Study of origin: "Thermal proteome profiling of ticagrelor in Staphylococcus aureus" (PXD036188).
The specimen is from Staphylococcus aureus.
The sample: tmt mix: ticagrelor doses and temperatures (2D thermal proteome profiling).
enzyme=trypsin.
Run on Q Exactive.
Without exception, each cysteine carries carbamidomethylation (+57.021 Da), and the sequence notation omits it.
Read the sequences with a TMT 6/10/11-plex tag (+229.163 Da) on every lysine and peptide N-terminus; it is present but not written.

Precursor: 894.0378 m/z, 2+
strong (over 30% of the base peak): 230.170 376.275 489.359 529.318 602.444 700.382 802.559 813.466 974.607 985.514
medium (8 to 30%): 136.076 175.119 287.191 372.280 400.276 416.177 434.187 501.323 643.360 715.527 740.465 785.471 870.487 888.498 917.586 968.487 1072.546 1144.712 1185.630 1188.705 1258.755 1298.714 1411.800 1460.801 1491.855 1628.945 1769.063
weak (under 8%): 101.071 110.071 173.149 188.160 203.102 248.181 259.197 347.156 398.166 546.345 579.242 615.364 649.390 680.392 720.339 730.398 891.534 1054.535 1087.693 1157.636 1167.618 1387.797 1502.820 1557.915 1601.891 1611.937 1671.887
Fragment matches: y1 at 376.28 | y2 at 489.36 | y3 at 602.44 | y4 at 715.53 | y5 at 802.56 | y6 at 917.59 | y7 at 974.61 | y8 at 1087.69 | y9 at 1144.71 | y10 at 1258.76 | y11 at 1387.80 | b1 at 287.19 | b2 at 400.28 | b3 at 529.32 | b4 at 643.36 | b5 at 700.38 | b6 at 813.47 | b7 at 870.49 | b8 at 985.51 | b9 at 1072.55 | b10 at 1185.63 | b11 at 1298.71 | b12 at 1411.80 | b8-NH3 at 968.49 | b9-H2O at 1054.54 | b10-H2O at 1167.62 | a1 at 259.20 | a2 at 372.28 | a3 at 501.32 | a4 at 615.36 | a6 at 785.47 | a10 at 1157.64 | cleaved tag at 230.17
Match: GIENGIGN[Deamidated]SILIK (confidence 99%)
Modified residues: deamidation on N8; Mass error: +0.3 ppm; Explained intensity: 80%; Cleavages seen: 12 of 12; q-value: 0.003; Observed mass: 1786.061 Da; Stretches of unproven order: none